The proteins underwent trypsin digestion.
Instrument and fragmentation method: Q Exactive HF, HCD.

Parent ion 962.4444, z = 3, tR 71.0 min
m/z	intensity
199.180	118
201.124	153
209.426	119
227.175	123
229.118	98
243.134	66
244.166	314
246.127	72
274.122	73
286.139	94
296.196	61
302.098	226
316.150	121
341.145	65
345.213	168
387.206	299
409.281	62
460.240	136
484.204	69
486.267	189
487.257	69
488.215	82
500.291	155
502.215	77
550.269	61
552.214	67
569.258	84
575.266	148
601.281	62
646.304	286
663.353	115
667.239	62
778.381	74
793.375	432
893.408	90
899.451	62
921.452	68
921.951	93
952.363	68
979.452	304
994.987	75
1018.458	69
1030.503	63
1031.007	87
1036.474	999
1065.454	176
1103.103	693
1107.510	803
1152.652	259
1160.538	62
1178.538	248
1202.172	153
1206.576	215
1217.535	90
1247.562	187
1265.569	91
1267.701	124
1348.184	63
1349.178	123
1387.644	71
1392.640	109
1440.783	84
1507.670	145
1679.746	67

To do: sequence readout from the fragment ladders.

The precursor appears at m/z 962.4444 with charge 3+; its neutral mass is 2884.311 Da.

Starting from water plus a proton (19.018), the y series reads from the C-terminus:
y2 244.166: +225.148 = tentatively K + P, order unknown
y3 345.213: +101.047 = T
y4 460.240: +115.027 = D
y5 575.266: +115.026 = D
y6 646.304: +71.038 = A
y7 793.375: +147.071 = F
y8 979.452: +186.077 = W
y9 1036.474: +57.022 = G
y10 1107.510: +71.036 = A
y11 1206.576: +99.066 = V
y? 1392.640: +186.064 = tentatively W, or A + D, or E + G, order unknown
y? 1507.670: +115.030 = D
What is left from the last y ion to MH+: 1377.65 = a gap, not read here

Starting from a proton (1.007), the b series reads from the N-terminus:
b2 227.175: +226.168 = maybe L/I + L/I
b3 387.206: +160.031 = C(+57.02)
b4 500.291: +113.085 = L/I
b5 663.353: +163.062 = Y
b6 778.381: +115.028 = D
b7 893.408: +115.027 = D
b9 1065.454: +172.046 = tentatively D + G, order unknown
b10 1178.538: +113.084 = L/I
b11 1265.569: +87.031 = S
b? 1679.746: +414.177 = a gap, not read here

From b 1265.569, y 1507.670 and the neutral mass: 113.09 = L/I

These singly charged ions give only part of the sequence: [gap 226.168]C[Carbamidomethyl]LYDD[gap 172.046]LSLD[gap 186.064]VAGWFADDT[gap 225.148]. Mass does not tell L from I, so L stands for either.

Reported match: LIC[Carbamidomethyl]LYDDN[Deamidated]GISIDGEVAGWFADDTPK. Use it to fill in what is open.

- LI: calculated 226.168, observed 226.168
- N[Deamidated]G: calculated 172.048, observed 172.046
- GE: calculated 186.064, observed 186.064
- PK: calculated 225.148, observed 225.148
Calculated mass 2884.311 Da; observed 2884.311 Da.

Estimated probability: 95%
Peak identities: 1036.474 is y9, 1107.510 is y10, 793.375 is y7, 244.166 is y2, 979.452 is y8, 387.206 is b3, 646.304 is y6, 1178.538 is b10, 302.098 is int(DGE), 1206.576 is y11, 1247.562 is b11-H2O, 1065.454 is b9, 345.213 is y3, 500.291 is b4, 201.124 is int(IS), 575.266 is y5, 1507.670 is y14, 460.240 is y4, 227.175 is b2, 316.150 is int(SID), 199.180 is a2, 663.353 is b5, 1392.640 is y13, 229.118 is int(ID), 286.139 is int(N[Deamidated]GI), 1265.569 is b11, 893.408 is b7, 778.381 is b6, 274.122 is int(IC[Carbamidomethyl]), 246.127 is int(IC[Carbamidomethyl]-CO), 1018.458 is y9-H2O, 552.214 is int(C[Carbamidomethyl]LYD), 1679.746 is b15, 1160.538 is b10-H2O, 550.269 is int(IC[Carbamidomethyl]LY)